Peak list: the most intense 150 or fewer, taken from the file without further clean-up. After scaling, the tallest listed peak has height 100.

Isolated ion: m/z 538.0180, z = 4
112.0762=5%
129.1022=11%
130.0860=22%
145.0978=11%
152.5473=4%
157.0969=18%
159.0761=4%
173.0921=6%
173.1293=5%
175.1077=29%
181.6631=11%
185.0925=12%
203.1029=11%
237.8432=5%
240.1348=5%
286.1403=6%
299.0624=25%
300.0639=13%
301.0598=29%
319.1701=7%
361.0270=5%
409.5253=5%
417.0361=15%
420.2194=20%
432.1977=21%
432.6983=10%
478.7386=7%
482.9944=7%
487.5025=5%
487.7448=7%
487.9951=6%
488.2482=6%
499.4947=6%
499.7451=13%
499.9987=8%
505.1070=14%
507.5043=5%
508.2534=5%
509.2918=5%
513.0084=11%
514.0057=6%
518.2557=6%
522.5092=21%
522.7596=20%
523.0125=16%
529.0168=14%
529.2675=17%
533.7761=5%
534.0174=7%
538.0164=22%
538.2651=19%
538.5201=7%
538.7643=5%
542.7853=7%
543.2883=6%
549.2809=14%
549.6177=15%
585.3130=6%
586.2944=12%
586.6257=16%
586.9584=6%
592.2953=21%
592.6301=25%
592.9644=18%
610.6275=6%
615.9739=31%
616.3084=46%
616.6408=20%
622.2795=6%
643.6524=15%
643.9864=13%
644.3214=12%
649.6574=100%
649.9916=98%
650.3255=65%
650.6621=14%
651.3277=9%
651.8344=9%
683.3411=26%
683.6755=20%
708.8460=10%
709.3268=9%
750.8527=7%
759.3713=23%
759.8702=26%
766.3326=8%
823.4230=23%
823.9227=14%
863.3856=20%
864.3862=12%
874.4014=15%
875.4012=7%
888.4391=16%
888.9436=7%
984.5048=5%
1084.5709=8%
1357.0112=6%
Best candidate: TTTAEKTDRPGKPGSSDTSGR
Estimated confidence: almost certain
Mods: none
Formula: C85H145N29O36
Bond coverage: 12 of 20
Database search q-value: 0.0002
From protein: ATP synthase subunit beta (atpD, P9WPU5)
Residues: 2-22
Taxon: Mycobacterium tuberculosis
Order not shown by the fragments: D8-K12, G14-S15, S16-D17, S19-R21
Interpreted peaks: int TA-28 (145.0978), int TA (173.0921), a2 (175.1077), b2-18 (185.0925), b2 (203.1029), b3-18 (286.1403), y3 (319.1701), y4 (420.2194), y9^2+ (432.1977), y9^2+ iso1 (432.6983), p^4+ (538.0164), p^4+ iso1 (538.2651), p^4+ iso2 (538.5201), y16^3+ (549.2809), y16^3+ iso1 (549.6177), y17^3+ (592.2953), y17^3+ iso1 (592.6301), y17^3+ iso2 (592.9644), y18^3+ (615.9739), y18^3+ iso1 (616.3084), y18^3+ iso2 (616.6408), y6 (622.2795), y19^3+ (649.6574), y19^3+ iso1 (649.9916), y19^3+ iso2 (650.3255), y19^3+ iso3 (650.6621), y20^3+ (683.3411), y20^3+ iso1 (683.6755), y14^2+ (708.8460), y15-17^2+ (750.8527), y15^2+ (759.3713), y15^2+ iso1 (759.8702), y8 (766.3326), y16^2+ (823.4230), y16^2+ iso1 (823.9227), y9 (863.3856), y9 iso1 (864.3862)

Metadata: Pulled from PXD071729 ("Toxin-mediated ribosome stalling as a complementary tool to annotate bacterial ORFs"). The sample originates from Mycobacterium tuberculosis H37Rv. The proteins underwent trypsin digestion. Spectrometer: Orbitrap Eclipse.